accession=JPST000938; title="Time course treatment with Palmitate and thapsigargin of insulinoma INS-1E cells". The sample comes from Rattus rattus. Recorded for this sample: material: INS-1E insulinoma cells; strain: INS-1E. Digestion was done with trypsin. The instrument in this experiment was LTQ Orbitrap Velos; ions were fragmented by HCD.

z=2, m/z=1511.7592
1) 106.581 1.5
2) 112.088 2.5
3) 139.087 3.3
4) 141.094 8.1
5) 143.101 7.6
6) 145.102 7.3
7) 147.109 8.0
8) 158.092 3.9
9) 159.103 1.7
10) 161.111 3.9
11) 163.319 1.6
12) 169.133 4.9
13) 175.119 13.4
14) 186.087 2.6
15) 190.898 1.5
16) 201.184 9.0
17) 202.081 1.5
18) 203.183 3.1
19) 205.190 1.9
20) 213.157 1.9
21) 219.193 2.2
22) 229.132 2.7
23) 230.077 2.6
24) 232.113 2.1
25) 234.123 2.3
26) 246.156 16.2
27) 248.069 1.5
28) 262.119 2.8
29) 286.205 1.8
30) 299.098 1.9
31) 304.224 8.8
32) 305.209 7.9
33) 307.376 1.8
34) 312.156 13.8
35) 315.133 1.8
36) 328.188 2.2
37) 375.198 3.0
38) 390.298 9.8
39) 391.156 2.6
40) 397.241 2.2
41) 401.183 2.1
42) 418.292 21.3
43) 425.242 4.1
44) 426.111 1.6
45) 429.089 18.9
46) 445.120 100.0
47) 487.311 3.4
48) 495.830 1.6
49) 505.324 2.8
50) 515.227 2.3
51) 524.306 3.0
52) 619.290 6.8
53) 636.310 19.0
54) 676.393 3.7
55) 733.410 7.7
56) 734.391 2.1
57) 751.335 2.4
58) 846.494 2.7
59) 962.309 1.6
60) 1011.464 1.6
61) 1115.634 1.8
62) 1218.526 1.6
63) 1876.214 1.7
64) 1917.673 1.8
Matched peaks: b(1)+ (418.292) | y(5)+ (636.310) | y(2)+ (246.156) | PVD internal (312.156) | y(1)+ (175.119) | a(1)+ (390.298) | intact tag (305.209) | b(5)+ (733.410) | y(5)-NH3+ (619.290) | PVDL internal (425.242) | y(1)-NH3+ (158.092) | b(4)+ (676.393) | b(2)-H2O+ (487.311) | y(3)+ (375.198) | PVDLV internal (524.306) | b(2)+ (505.324) | y(2)-NH3+ (229.132) | b(6)+ (846.494) | NFE internal (391.156) | imm. R-NH3 (112.088) | y(6)+ (751.335) | VDL internal (328.188) | EGQ internal (315.133)
Possible sequences:
1) (+304.21)-ISNGGLEEGQPVDLVLSC(+57.02)VDNFEAR	possible
2) (+304.21)-LSNGGLEEGQPVDLVLSC(+57.02)VDNFEAR	possible